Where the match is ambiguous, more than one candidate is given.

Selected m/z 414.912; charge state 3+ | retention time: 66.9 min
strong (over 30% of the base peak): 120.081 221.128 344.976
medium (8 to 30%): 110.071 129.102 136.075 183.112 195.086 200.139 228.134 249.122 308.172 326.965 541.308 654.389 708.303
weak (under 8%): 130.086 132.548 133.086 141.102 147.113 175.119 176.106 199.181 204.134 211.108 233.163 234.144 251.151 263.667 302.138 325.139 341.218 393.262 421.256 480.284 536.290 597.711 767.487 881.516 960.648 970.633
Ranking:
- TFLNLLGHISK - 0.99
Mods: none
Backbone bonds with an ion: 6 of 10
Source protein: V-type proton ATPase subunit H isoform X1 (409055, A0A7M7GF80)
Position in protein: 84-94
Protein's organism: Apis mellifera
Measured neutral mass: 1241.714 Da
Assignments: 110.071: imm. H, 120.081: imm. F, 129.102: y_1-18, 130.086: y_1-17, 147.113: y_1, 195.086: internal-GH, 200.139: internal-LN-28, 221.128: a_2, 228.134: internal-LN, 234.144: y_2, 249.122: b_2, 251.151: internal-HI, 308.172: internal-LGH, 341.218: internal-LNL, 421.256: internal-LLGH, 541.308: y_5, 654.389: y_6, 881.516: y_8

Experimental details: Biological source: Apis mellifera. The protease used was trypsin. The instrument was Q Exactive.